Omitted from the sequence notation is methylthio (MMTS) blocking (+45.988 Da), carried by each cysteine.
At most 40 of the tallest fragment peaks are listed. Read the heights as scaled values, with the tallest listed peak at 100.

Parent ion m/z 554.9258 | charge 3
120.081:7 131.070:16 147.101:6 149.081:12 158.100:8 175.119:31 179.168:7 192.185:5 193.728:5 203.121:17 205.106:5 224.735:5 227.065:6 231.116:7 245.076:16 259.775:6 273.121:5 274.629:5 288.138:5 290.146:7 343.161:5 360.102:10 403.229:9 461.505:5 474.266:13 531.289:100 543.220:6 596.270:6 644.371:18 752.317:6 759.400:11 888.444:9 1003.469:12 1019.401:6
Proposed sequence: MVGADSVDEDLGALDR
Chance of being right: 0.99
Formula: C67H111N19O28S | Error: -0.7 ppm | Share of listed intensity explained: 74% | Bond coverage: 11 of 15
Assignments:
y1: 175.119
y2: 290.146
y3: 403.229
y4: 474.266
y5: 531.289
y6: 644.371
y7: 759.400
y8: 888.444
y9: 1003.469
b2: 231.116
b3: 288.138
b10: 1019.401
y2-NH3: 273.121
b6-H2O: 543.220
a2: 203.121
DE-H2O internal: 227.065
DE internal: 245.076
VGAD internal: 343.161
DED internal: 360.102

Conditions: The sample originates from Marchantia polymorpha. The enzyme used for digestion was trypsin. The spectra come from Orbitrap Exploris 480, and fragmentation was by HCD.